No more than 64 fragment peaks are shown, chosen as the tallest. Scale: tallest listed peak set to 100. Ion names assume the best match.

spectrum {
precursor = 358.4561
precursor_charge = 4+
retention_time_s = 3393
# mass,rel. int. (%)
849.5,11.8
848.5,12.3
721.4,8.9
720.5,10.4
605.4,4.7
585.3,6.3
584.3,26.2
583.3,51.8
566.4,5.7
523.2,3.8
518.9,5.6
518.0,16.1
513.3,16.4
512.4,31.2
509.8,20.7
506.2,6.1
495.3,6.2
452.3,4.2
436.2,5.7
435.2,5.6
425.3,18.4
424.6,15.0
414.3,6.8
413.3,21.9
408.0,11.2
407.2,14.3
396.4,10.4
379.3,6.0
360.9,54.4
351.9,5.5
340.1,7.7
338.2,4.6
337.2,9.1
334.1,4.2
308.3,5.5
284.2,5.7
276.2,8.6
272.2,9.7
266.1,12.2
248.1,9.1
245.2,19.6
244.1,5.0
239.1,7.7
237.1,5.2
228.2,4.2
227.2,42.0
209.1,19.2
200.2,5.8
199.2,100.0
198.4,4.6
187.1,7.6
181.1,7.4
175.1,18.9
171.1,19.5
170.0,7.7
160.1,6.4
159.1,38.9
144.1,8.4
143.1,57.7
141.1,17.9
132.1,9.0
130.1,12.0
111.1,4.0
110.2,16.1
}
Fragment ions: 175.1 -> y(1) | 276.2 -> y(2) | 413.3 -> y(3) | 512.4 -> y(4) | 720.5 -> y(6) | 360.9 -> y(6)^2 | 396.4 -> y(7)^2 | 518.0 -> y(9)^2 | 171.1 -> b(2) | 284.2 -> b(3) | 199.2 -> b(4)^2 | 509.8 -> b(10)^2 | 495.3 -> y(4)-NH3 | 266.1 -> b(3)-H2O | 379.3 -> b(4)-H2O | 143.1 -> a(2) | 424.6 -> y(8)^2 or b(8)^2 | 583.3 -> y(5) or b(5) | 848.5 -> y(8) or b(8) | 110.2 -> imm. H | 159.1 -> imm. W | 414.3 -> y(3) iso1
Peptide call: LGLLWGAHAVHTR (99%)
PTMs: none
Chemical formula: C66H103N21O15
Precursor error: +0.7 ppm
Explained intensity: 57%
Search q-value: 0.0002
Neutral mass: 1429.795 Da
Stretches of unproven order: L1-G2, W5-G6, H8-A9

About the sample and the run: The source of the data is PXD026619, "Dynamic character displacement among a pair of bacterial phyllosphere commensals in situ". The study covers Rhizobium sp. Leaf68 and Sphingomonas sp. Leaf257. Proteins were digested with trypsin. Mass spectrometer Orbitrap Fusion, fragmentation HCD. Fragment m/z values are accurate only to about 0.5.